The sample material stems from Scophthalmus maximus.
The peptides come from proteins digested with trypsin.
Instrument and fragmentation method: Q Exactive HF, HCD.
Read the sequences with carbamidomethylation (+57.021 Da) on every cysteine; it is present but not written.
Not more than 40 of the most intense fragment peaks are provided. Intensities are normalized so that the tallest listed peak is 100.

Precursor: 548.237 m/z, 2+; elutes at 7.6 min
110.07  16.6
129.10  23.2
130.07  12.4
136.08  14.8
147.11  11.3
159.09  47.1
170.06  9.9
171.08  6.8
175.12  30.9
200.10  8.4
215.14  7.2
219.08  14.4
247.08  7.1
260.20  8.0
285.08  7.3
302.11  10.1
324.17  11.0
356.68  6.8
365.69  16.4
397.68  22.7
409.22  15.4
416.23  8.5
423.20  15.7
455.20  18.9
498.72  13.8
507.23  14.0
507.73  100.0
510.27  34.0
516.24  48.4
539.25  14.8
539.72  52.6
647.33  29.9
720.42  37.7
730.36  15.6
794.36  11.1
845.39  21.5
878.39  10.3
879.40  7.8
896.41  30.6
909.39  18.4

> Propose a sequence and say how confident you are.
WDM(ox)HTYAR
Match probability: 0.99
Not ruled out: n/a

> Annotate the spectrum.
175.12	y1
409.22	y3
510.27	y4
647.33	y5
324.17	y5^2
794.36	y6
397.68	y6^2
909.39	y7
455.20	y7^2
302.11	b2
730.36	y6-CH4SO
365.69	y6-CH4SO^2
845.39	y7-CH4SO
423.20	y7-CH4SO^2
516.24	p-CH4SO^2
539.72	p-NH3^2
110.07	imm. H
136.08	imm. Y
159.09	imm. W

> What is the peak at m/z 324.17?
m/z 324.17 is labelled y5^2, which refers to the last 5 residues (HTYAR), charge 2+.

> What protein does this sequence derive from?
Hcy-binding domain-containing protein (F2P81_014124, A0A6A4SPI2), residues 272 to 279 (other genes whose proteins hold it: 2).